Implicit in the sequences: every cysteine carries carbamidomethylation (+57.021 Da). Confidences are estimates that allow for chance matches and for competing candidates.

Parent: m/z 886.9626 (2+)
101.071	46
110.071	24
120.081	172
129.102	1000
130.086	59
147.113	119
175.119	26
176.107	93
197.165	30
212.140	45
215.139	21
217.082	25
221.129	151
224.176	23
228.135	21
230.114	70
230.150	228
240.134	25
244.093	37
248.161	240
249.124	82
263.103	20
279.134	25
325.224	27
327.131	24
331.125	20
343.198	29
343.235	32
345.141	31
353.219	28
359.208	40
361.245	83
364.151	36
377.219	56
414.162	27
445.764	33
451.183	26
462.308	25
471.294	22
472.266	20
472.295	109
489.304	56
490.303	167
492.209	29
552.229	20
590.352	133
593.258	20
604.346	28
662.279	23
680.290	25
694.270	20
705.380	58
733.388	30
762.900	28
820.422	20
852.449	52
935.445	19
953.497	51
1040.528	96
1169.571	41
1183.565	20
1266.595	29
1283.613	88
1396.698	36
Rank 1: FTKLNESTFDTQITK, probability 0.99
Modified residues: none | Elemental formula: C79H125N19O27 | Precursor error: +6.4 ppm | Matched intensity: 87% | Bonds covered: 13 of 14 | Taxon: Homo sapiens | Precursor neutral mass: 1771.911 Da
Explained peaks: 101.071 = imm. Q; 120.081 = imm. F; 129.102 = y1-18; 130.086 = y1-17; 147.113 = y1; 215.139 = int. IT; 217.082 = int. ES; 221.129 = a2; 228.135 = int. LN; 230.114 = int. TQ; 230.150 = y2-18; 244.093 = int. NE; 248.161 = y2; 249.124 = b2; 263.103 = int. FD; 327.131 = int. DTQ-18; 331.125 = int. NES; 343.198 = int. TQI; 343.235 = y3-18; 345.141 = int. DTQ; 359.208 = b3-18; 361.245 = y3; 364.151 = int. TFD; 377.219 = b3; 451.183 = int. STFD; 462.308 = a4; 471.294 = y4-18; 472.295 = b4-18; 489.304 = y4; 490.303 = b4; 492.209 = int. FDTQ; 590.352 = y5; 604.346 = b5; 705.380 = y6; 733.388 = b6; 762.900 = y13^2; 820.422 = b7; 852.449 = y7; 953.497 = y8; 1040.528 = y9; 1169.571 = y10; 1183.565 = b10; 1266.595 = b11-18; 1283.613 = y11; 1396.698 = y12

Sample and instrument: The biological material was derived from Homo sapiens. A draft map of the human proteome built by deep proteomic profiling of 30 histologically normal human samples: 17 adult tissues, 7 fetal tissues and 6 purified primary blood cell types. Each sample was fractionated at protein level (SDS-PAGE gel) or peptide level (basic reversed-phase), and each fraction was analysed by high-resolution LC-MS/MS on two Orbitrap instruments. The sample: clinical group: histologically normal; time: fetal; material: ovary; extract: basic reversed-phase peptide fractionation; method: basic reversed-phase fractionation, LTQ Orbitrap Velos; fraction: 24. The sample was digested using trypsin. Frag. method: HCD.